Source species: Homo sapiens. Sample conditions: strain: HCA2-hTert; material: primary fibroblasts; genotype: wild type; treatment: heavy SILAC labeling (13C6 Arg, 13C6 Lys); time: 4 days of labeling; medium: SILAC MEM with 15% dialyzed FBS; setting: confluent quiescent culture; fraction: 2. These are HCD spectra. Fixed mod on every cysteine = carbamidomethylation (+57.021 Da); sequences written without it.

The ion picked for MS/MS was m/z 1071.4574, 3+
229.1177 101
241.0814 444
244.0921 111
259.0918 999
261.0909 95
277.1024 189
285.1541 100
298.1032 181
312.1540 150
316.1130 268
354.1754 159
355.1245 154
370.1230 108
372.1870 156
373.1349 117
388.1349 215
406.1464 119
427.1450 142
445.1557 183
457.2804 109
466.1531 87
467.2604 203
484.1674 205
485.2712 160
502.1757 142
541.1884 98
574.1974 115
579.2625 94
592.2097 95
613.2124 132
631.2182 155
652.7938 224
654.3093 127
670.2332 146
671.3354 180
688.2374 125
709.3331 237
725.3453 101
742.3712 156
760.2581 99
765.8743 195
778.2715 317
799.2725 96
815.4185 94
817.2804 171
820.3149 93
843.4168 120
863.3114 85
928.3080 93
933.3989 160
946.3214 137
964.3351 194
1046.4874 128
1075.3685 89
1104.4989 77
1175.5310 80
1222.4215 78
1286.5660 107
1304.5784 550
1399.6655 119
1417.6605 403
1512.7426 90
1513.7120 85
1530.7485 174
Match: AVNSLGEATCTAELIVETMEEGEGEGEEEE
Chance of being right: 99%
Not ruled out: none close
PTMs: only the fixed ones
Molecular formula: C129H206N32O59S2
Calculated monoisotopic mass: 3211.3544 Da
Intensity explained: 63%
Protein: Myosin light chain kinase, smooth muscle (MYLK, Q15746)
Position in protein: 1884-1913
Order taken from the database: A1-N3, G6-E7, C10-T11, V16-M19, G22-E23, G24-E25, G26-E27
Labelled peaks:
* 229.12 = int VE
* 244.09 = int GEG
* 259.09 = y2-18
* 261.09 = int ME
* 277.10 = y2
* 285.15 = b3
* 298.10 = int EEG-18
* 316.11 = int EEG
* 354.18 = b4-18
* 372.19 = b4
* 373.13 = int EGEG
* 388.13 = y3-18
* 406.15 = y3
* 445.16 = int EEGE
* 467.26 = b5-18
* 485.27 = b5
* 574.20 = y5-18
* 592.21 = y5
* 654.31 = b7-17
* 671.34 = b7
* 725.35 = b8-17
* 742.37 = b8
* 760.26 = y7-18
* 778.27 = y7
* 843.42 = b9
* 946.32 = y9-18
* 964.34 = y9
* 1075.37 = y10-18
* 1104.50 = b11
* 1175.53 = b12
* 1222.42 = y11
* 1286.57 = b13-18
* 1304.58 = b13
* 1417.66 = b14
* 1512.74 = b15-18
* 1513.71 = b15-17
* 1530.75 = b15